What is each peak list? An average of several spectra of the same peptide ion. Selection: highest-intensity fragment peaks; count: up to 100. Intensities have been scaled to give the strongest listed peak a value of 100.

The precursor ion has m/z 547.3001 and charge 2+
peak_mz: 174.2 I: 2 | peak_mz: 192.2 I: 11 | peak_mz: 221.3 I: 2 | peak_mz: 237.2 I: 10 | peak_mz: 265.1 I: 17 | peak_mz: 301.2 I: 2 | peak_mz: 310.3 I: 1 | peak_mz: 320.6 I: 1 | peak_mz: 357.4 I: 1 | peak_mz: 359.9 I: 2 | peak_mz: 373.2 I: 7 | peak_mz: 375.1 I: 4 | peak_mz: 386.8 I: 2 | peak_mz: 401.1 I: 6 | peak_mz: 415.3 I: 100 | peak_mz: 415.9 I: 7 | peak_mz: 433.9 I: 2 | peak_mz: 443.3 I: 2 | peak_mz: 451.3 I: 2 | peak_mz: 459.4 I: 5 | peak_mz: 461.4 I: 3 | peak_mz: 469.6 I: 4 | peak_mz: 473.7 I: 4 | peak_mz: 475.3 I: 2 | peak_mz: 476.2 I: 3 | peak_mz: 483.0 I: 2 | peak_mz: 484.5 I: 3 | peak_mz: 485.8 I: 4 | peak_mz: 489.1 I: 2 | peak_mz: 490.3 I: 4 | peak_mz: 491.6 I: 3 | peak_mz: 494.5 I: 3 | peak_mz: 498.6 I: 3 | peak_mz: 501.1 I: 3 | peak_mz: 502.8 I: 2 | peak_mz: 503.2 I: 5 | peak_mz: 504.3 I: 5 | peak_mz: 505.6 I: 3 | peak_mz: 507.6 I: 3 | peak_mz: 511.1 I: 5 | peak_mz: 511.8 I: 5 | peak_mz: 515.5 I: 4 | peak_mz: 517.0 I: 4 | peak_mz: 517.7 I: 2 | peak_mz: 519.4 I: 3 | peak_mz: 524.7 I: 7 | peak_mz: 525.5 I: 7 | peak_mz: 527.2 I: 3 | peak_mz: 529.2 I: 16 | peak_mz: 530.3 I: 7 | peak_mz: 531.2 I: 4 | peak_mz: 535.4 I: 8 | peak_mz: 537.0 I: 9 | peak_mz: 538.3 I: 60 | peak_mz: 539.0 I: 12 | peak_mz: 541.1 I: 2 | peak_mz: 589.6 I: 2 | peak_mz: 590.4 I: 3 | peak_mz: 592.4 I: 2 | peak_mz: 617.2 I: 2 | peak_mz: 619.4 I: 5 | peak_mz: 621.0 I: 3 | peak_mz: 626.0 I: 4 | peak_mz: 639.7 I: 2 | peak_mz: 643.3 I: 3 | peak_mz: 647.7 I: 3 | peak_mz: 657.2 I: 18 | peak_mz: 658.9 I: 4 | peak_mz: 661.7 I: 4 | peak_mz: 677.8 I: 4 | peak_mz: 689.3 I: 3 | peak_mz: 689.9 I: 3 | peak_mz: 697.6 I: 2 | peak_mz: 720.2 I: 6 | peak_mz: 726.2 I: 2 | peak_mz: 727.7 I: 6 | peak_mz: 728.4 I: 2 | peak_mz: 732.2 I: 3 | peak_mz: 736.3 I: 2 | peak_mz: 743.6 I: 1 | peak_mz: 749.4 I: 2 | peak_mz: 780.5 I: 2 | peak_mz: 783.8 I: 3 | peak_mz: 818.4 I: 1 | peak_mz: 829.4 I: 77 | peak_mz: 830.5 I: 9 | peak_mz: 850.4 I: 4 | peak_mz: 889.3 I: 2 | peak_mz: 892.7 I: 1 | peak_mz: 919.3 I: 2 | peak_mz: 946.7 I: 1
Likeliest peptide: YTPIDFIPK
How sure: firm
Intensity explained: 48%
Order not fixed by the main ion series: Y1-T2, P3-I4, F6-I7, P8-K9
Annotation: 237.2 is a2 | 265.1 is b2 | 415.3 is y7²⁺ | 538.3 is precursor-H2O²⁺ | 590.4 is b5 | 619.4 is y5 | 829.4 is y7 | 830.5 is y7+i | 850.4 is b7

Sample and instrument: The material is from Schizosaccharomyces pombe. For these spectra the fragmentation method was CID. The fragment scans are low resolution (about ±0.5 m/z).